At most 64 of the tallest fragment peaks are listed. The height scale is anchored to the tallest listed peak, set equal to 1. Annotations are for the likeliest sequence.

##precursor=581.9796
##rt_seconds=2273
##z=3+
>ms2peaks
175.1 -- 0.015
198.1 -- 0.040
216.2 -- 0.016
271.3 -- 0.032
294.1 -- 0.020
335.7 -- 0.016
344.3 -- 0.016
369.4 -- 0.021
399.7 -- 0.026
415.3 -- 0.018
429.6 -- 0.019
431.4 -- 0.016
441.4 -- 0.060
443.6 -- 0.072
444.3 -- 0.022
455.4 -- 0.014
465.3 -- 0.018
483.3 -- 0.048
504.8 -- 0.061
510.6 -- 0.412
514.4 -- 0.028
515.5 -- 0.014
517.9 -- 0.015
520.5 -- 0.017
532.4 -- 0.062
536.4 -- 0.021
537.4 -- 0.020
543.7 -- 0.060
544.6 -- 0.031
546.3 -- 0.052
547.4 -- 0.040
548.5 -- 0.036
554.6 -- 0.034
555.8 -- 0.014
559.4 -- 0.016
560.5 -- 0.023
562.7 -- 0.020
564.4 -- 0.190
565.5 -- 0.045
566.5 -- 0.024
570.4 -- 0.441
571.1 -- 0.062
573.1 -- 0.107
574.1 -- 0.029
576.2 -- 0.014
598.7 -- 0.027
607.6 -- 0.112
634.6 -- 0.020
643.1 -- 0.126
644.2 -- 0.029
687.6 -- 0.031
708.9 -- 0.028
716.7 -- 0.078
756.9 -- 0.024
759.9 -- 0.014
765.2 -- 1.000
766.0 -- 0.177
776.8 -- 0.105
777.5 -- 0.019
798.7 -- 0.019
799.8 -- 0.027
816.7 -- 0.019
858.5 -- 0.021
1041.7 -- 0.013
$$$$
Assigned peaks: 607.6: y9++, 643.1: y10++, 716.7: y11++, 765.2: y12++, 510.6: y12+++, 198.1: b2-H2O, 776.8: b13-H2O++ or b13-NH3++
Peptide matches:
  QSPFAQRIEQQQKR | 0.99
Mods: none
Chemical formula: C74H122N26O23
Matched intensity: 44%
Bond coverage: 4 of 13
Protein: 5-methyltetrahydropteroyltriglutamate--homocysteine methyltransferase (metE, A6QE38)
Order not fixed by the main ion series: Q1-S2, Q6-R14

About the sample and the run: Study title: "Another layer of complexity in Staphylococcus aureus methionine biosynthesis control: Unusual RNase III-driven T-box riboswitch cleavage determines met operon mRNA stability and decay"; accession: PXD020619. The biological material was derived from Staphylococcus aureus subsp. aureus str. Newman. The digestion used trypsin. Peptides were fragmented with CID. Low-resolution MS/MS; allow 0.5 m/z on fragment masses.